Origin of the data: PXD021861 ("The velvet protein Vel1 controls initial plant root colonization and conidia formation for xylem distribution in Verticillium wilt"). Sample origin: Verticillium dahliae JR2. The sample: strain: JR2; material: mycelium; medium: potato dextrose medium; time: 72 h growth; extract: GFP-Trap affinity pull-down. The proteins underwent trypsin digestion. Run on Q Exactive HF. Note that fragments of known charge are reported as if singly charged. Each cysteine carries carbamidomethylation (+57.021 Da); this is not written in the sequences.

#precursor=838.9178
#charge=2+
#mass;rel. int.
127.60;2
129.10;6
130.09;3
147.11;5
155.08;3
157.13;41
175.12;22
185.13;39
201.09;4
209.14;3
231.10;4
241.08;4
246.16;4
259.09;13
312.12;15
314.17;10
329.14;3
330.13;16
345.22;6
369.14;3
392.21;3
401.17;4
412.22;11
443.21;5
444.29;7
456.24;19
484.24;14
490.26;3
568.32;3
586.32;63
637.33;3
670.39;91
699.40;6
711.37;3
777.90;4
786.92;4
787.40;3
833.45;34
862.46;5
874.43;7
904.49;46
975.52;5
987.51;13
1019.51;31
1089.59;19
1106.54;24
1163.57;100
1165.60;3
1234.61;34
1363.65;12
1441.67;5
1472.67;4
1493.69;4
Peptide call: AIEEAGSDAYPEVVAR
Estimated probability: 0.90
Mods: none
Molecular formula: C72H113N19O27
Intensity explained: 71%
Bond coverage: 13 of 15
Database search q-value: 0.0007
Annotated peaks:
- 157.13: a2
- 175.12: y1
- 185.13: b2
- 201.09: internal-EA
- 231.10: internal-EE-CO
- 241.08: internal-EE-H2O
- 246.16: y2
- 259.09: internal-EE
- 312.12: internal-EEA-H2O
- 314.17: b3
- 330.13: internal-EEA
- 345.22: y3
- 443.21: b4
- 444.29: y4
- 670.39: y6
- 833.45: y7
- 904.49: y8
- 1019.51: y9
- 1106.54: y10
- 1163.57: y11
- 1234.61: y12
- 1363.65: y13